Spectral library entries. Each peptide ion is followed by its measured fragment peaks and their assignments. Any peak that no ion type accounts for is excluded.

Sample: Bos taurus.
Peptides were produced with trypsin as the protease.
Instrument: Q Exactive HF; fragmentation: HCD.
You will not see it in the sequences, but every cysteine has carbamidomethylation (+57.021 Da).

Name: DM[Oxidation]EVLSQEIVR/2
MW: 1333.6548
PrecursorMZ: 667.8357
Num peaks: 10
199.0705 13 b2-CH4SO
263.0696 48 b2
392.1126 51 b3
463.1840 10 a4
491.1799 24 b4
644.3708 13 y5
731.4048 66 y6
844.4895 100 y7
943.5531 26 y8
1072.5908 58 y9
Confidence: confident, 99%